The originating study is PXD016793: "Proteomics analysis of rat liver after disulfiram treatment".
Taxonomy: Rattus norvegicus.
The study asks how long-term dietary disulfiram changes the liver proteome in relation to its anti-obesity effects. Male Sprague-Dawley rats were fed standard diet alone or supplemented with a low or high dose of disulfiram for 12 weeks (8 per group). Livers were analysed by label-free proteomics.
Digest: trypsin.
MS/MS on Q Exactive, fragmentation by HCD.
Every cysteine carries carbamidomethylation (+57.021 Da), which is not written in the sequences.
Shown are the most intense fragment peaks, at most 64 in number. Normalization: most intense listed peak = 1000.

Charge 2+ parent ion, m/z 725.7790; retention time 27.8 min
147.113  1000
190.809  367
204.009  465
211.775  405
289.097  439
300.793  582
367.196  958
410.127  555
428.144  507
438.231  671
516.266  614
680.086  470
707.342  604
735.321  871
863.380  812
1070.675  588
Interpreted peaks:
- y1, 147.113
- y3, 367.196
- y4, 438.231
- y6, 735.321
- y7, 863.380
- b5, 428.144
- b5-H2O, 410.127
- int. CQ, 289.097
Rank 1: (pyro)-QGDGSCQCHAGYK
Conf.: high, 99%
Molecular formula: C57H83N19O22S2 | Monoisotopic mass: 1449.5401 Da | Error: +2.3 ppm | Intensity explained: 59% | Bonds covered: 6 of 12 | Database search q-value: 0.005 | Species: Rattus norvegicus | Observed mass: 1449.543 Da